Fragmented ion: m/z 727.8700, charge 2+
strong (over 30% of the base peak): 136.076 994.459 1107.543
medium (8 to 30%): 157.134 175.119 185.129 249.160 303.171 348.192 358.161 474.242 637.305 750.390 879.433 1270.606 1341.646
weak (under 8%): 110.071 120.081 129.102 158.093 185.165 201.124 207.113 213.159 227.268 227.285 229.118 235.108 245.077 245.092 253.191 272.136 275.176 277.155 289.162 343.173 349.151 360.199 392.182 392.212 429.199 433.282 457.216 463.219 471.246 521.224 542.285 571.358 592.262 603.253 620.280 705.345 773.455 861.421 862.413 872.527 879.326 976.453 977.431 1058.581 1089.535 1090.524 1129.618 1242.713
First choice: IAYIDELYNANR
Match confidence: 99%
Modifications: none
Explained intensity: 90%
Residues whose order the peaks leave open: none
Interpreted peaks: [(136.076, "imm Y"), (157.134, "a2"), (158.093, "y1-NH3"), (175.119, "y1"), (185.129, "b2"), (201.124, "int. ID-CO"), (207.113, "int. AY-CO"), (229.118, "int. ID"), (235.108, "int. AY"), (245.077, "int. DE"), (249.160, "int. YI-CO"), (272.136, "y2-NH3"), (277.155, "int. YI"), (289.162, "y2"), (343.173, "y3-NH3"), (348.192, "b3"), (349.151, "int. YNA"), (358.161, "int. IDE"), (360.199, "y3"), (392.182, "int. YID"), (457.216, "y4-NH3"), (463.219, "int. AYID"), (471.246, "int. IDEL"), (474.242, "y4"), (521.224, "int. YIDE"), (620.280, "y5-NH3"), (637.305, "y5"), (705.345, "b6"), (750.390, "y6"), (861.421, "y7-H2O"), (862.413, "y7-NH3"), (879.433, "y7"), (976.453, "y8-H2O"), (977.431, "y8-NH3"), (994.459, "y8"), (1089.535, "y9-H2O"), (1090.524, "y9-NH3"), (1107.543, "y9"), (1270.606, "y10"), (1341.646, "y11")]

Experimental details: For digestion, trypsin was used. Peptide fragmentation: HCD.